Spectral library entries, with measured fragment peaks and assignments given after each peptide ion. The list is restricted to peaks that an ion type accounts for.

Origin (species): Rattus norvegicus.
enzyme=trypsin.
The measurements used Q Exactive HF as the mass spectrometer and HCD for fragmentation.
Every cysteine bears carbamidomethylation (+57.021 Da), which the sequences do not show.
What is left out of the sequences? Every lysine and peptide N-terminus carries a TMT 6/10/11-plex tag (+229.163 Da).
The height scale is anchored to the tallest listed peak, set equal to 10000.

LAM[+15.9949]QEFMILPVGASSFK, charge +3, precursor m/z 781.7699
104.0533 2528 (immonium M)
120.0810 3729 (immonium F)
169.1337 2826 (int PV-28)
197.1284 1501 (int PV)
230.1706 1639 (tag ion)
254.1502 1496 (int PVG)
376.2758 3247 (y(1))
511.2981 1936 (y(8)^2)
523.3439 2575 (y(2))
610.3784 2550 (y(3))
697.4087 3193 (y(4))
768.4479 1505 (y(5))
818.4303 3257 (b(5))
825.4678 4992 (y(6))
965.4966 3938 (b(6))
1021.5894 10000 (y(8))
1096.5383 5544 (b(7))
1209.6213 2936 (b(8))
1322.7096 1942 (b(9))
Confidence: very strong

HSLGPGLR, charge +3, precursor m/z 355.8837
110.0717 2942 (immonium H)
112.0874 3604 (immonium R-17)
158.0927 3967 (y(1)-17)
175.1194 10000 (y(1))
221.6424 1228 (y(4)^2)
230.1706 7454 (tag ion)
345.2252 896 (y(3))
367.2303 1471 (b(1))
442.2802 830 (y(4))
454.2606 1528 (b(2))
499.3006 1844 (y(5))
Confidence: very strong

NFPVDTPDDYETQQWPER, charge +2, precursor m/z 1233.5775
175.1193 1237 (y(1))
217.0814 424 (int DT)
230.1707 1938 (tag ion)
316.2191 413 (a(1))
344.2136 4897 (b(1))
384.1880 971 (y(3)-17)
401.2152 1617 (y(3))
463.2877 3220 (a(2))
491.2823 6880 (b(2))
587.2985 800 (y(4))
588.3284 459 (b(3))
687.4036 1552 (b(4))
802.4305 10000 (b(5))
903.4835 1966 (b(6))
944.4584 1051 (y(7))
1115.5623 1534 (b(8))
1225.0696 1949 (prec-17^2)
1230.5879 2118 (b(9))
1236.5641 3484 (y(9))
1351.5884 2107 (y(10))
1563.6738 1732 (y(12))
1664.7206 3537 (y(13))
1779.7451 582 (y(14))
1975.8779 1796 (y(16))
Confidence: very strong

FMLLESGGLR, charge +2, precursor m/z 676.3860
120.0812 4922 (immonium F)
175.1192 4462 (y(1))
230.1705 10000 (tag ion)
489.2729 1572 (y(5))
508.2836 1298 (b(2))
621.3624 1386 (b(3))
734.4535 1326 (b(4))
863.4902 1398 (b(5))
975.5367 1524 (y(9))
1064.5511 1199 (b(8))
Confidence: very strong